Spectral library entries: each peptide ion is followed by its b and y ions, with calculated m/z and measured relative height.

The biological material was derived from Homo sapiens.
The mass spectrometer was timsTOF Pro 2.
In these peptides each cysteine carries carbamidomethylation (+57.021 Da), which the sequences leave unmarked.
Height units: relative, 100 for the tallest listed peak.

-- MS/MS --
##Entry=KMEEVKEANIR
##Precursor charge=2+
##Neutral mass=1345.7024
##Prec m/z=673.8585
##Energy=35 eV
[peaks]
389.185 | 53 "b(3)"
402.246 | 80 "y(3)"
473.283 | 69 "y(4)"
518.228 | 16 "b(4)"
602.326 | 100 "y(5)"
617.296 | 33 "b(5)"
730.421 | 42 "y(6)"
745.391 | 34 "b(6)"
829.489 | 73 "y(7)"
945.471 | 34 "b(8)"
958.532 | 17 "y(8)"
1087.574 | 41 "y(9)"
1218.615 | 20 "y(10)"

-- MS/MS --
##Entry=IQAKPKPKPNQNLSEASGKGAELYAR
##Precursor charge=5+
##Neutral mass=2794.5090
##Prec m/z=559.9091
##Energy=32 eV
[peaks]
242.150 | 43 "b(2)"
409.219 | 64 "y(3)"
454.253 | 29 "y(8)²⁺"
482.764 | 78 "y(9)²⁺"
522.303 | 76 "y(4)"
551.840 | 91 "b(10)²⁺"
561.799 | 75 "y(11)²⁺"
626.320 | 55 "y(12)²⁺"
651.346 | 55 "y(5)"
669.836 | 55 "y(13)²⁺"
672.891 | 79 "b(12)²⁺"
722.383 | 13 "y(6)"
726.378 | 55 "y(14)²⁺"
729.433 | 14 "b(13)²⁺"
779.405 | 100 "y(7)"
891.577 | 88 "b(8)"
907.500 | 28 "y(8)"
964.521 | 17 "y(9)"
1051.553 | 14 "y(10)"
1251.633 | 49 "y(12)"

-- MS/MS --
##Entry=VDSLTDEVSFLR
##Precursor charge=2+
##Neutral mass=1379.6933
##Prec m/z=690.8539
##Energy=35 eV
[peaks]
415.219 | 59 "b(4)"
435.271 | 95 "y(3)"
522.303 | 100 "y(4)"
621.372 | 19 "y(5)"
750.414 | 22 "y(6)"
865.441 | 53 "y(7)"
966.489 | 39 "y(8)"
1079.573 | 100 "y(9)"
1166.605 | 17 "y(10)"

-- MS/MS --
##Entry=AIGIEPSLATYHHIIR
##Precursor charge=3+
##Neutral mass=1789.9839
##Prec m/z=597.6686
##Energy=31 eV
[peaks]
242.150 | 55 "b(3)"
355.234 | 14 "b(4)"
470.262 | 75 "y(7)²⁺"
505.780 | 100 "y(8)²⁺"
538.346 | 67 "y(4)"
605.838 | 17 "y(10)²⁺"
654.365 | 16 "y(11)²⁺"
675.405 | 42 "y(5)"
718.886 | 35 "y(12)²⁺"
781.445 | 93 "b(8)"
803.939 | 52 "y(14)²⁺"
1010.553 | 57 "y(8)"
1123.637 | 52 "y(9)"
1210.669 | 33 "y(10)"
1307.722 | 80 "y(11)"

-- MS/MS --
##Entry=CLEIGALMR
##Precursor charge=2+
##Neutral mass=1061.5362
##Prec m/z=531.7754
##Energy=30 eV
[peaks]
274.122 | 35 "b(2)"
306.159 | 8 "y(2)"
403.165 | 32 "b(3)"
419.243 | 40 "y(3)"
490.281 | 37 "y(4)"
516.249 | 34 "b(4)"
547.302 | 65 "y(5)"
660.386 | 100 "y(6)"
789.429 | 40 "y(7)"
902.513 | 17 "y(8)"

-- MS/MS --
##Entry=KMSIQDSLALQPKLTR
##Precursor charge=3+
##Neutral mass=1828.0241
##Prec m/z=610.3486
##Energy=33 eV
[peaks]
260.143 | 20 "b(2)"
307.703 | 32 "y(5)²⁺"
389.251 | 19 "y(3)"
460.259 | 32 "b(4)"
487.752 | 32 "b(9)²⁺"
517.346 | 61 "y(4)"
563.851 | 8 "y(10)²⁺"
614.398 | 100 "y(5)"
685.394 | 58 "y(12)²⁺"
703.344 | 19 "b(6)"
742.457 | 8 "y(6)"
785.452 | 30 "y(14)²⁺"
790.376 | 19 "b(7)"
855.541 | 28 "y(7)"
926.578 | 8 "y(8)"
974.498 | 22 "b(9)"
1087.582 | 8 "b(10)"
1126.694 | 55 "y(10)"
1241.721 | 24 "y(11)"

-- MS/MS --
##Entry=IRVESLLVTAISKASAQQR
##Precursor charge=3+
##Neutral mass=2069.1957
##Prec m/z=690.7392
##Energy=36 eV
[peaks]
293.171 | 9 "b(5)²⁺"
394.722 | 29 "y(7)²⁺"
406.255 | 42 "b(7)²⁺"
431.236 | 38 "y(3)"
438.238 | 15 "y(8)²⁺"
455.790 | 60 "b(8)²⁺"
494.780 | 32 "y(9)²⁺"
498.303 | 19 "b(4)"
502.273 | 18 "y(4)"
506.314 | 31 "b(9)²⁺"
580.823 | 22 "y(11)²⁺"
585.336 | 53 "b(5)"
589.305 | 63 "y(5)"
660.342 | 100 "y(6)"
686.899 | 7 "y(13)²⁺"
698.420 | 29 "b(6)"
741.456 | 8 "b(14)²⁺"
788.437 | 45 "y(7)"
811.504 | 24 "b(7)"
875.469 | 71 "y(8)"
910.572 | 32 "b(8)"
988.553 | 7 "y(9)"
1011.620 | 29 "b(9)"
1059.591 | 9 "y(10)"
1082.657 | 24 "b(10)"
1160.638 | 26 "y(11)"
1195.741 | 8 "b(11)"
1282.773 | 7 "b(12)"
1410.868 | 8 "b(13)"

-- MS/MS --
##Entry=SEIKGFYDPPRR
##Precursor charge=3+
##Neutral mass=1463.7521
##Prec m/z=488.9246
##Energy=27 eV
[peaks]
214.640 | 100 "y(3)²⁺"
263.166 | 68 "y(4)²⁺"
330.166 | 27 "b(3)"
428.273 | 89 "y(3)"
504.257 | 47 "y(8)²⁺"
525.326 | 76 "y(4)"
568.304 | 14 "y(9)²⁺"
624.846 | 72 "y(10)²⁺"
662.351 | 76 "b(6)"
940.441 | 30 "b(8)"

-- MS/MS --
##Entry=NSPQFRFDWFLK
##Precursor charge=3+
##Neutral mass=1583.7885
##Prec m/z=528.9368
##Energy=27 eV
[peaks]
260.197 | 90 "y(2)"
407.265 | 40 "y(3)"
579.808 | 92 "y(8)²⁺"
593.345 | 50 "y(4)"
643.838 | 26 "y(9)²⁺"
692.364 | 100 "y(10)²⁺"
735.880 | 26 "y(11)²⁺"
1158.609 | 42 "y(8)"
1178.538 | 58 "b(9)"
1286.668 | 22 "y(9)"

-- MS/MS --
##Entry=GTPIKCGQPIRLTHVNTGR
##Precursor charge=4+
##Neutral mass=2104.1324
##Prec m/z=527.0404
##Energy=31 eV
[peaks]
333.188 | 32 "y(3)"
447.231 | 39 "y(4)"
497.308 | 16 "b(5)"
546.299 | 100 "y(5)"
632.368 | 19 "y(11)²⁺"
683.358 | 22 "y(6)"
724.908 | 71 "y(13)²⁺"
804.923 | 74 "y(14)²⁺"
868.970 | 39 "y(15)²⁺"
925.513 | 29 "y(16)²⁺"

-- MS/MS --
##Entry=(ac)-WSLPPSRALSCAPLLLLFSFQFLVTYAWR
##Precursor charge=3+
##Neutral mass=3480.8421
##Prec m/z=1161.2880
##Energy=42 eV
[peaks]
665.851 | 70 "y(10)²⁺"
1055.567 | 100 "y(8)"
1183.626 | 24 "y(9)"
1297.636 | 24 "b(11)"
1330.694 | 22 "y(10)"
1465.726 | 74 "b(13)"

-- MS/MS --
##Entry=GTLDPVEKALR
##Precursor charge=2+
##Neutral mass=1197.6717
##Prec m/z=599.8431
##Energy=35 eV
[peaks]
359.240 | 46 "y(3)"
387.187 | 45 "b(4)"
487.335 | 53 "y(4)"
616.378 | 60 "y(5)"
712.351 | 28 "b(7)"
715.446 | 28 "y(6)"
812.499 | 100 "y(7)"
927.526 | 25 "y(8)"
1040.610 | 36 "y(9)"

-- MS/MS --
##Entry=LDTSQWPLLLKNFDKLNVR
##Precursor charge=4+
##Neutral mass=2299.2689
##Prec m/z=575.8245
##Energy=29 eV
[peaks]
229.118 | 59 "b(2)"
567.325 | 65 "y(9)²⁺"
623.867 | 29 "y(10)²⁺"
629.409 | 53 "y(5)"
680.409 | 16 "y(11)²⁺"
731.336 | 79 "b(6)"
736.951 | 39 "y(12)²⁺"
785.477 | 100 "y(13)²⁺"
878.517 | 15 "y(14)²⁺"
891.505 | 52 "y(7)"
942.546 | 35 "y(15)²⁺"
1005.548 | 13 "y(8)"
1133.643 | 53 "y(9)"
1246.727 | 28 "y(10)"

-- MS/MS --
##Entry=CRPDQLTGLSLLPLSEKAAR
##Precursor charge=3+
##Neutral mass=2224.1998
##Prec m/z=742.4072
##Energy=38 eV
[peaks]
317.139 | 17 "b(2)"
317.193 | 10 "y(3)"
331.185 | 10 "y(6)²⁺"
387.727 | 30 "y(7)²⁺"
436.208 | 19 "b(7)²⁺"
436.253 | 28 "y(8)²⁺"
445.288 | 20 "y(4)"
464.719 | 19 "b(8)²⁺"
492.795 | 11 "y(9)²⁺"
521.261 | 32 "b(9)²⁺"
529.219 | 30 "b(4)"
564.777 | 32 "b(10)²⁺"
574.331 | 10 "y(5)"
621.319 | 10 "b(11)²⁺"
649.396 | 4 "y(12)²⁺"
657.277 | 25 "b(5)"
661.363 | 20 "y(6)"
770.361 | 5 "b(6)"
774.447 | 10 "y(7)"
871.409 | 23 "b(7)"
871.500 | 100 "y(8)"
928.431 | 20 "b(8)"
984.584 | 22 "y(9)"
990.533 | 9 "b(18)²⁺"
1041.515 | 17 "b(9)"
1097.668 | 10 "y(10)"
1128.547 | 17 "b(10)"
1184.700 | 4 "y(11)"
1241.631 | 18 "b(11)"
1354.715 | 8 "b(12)"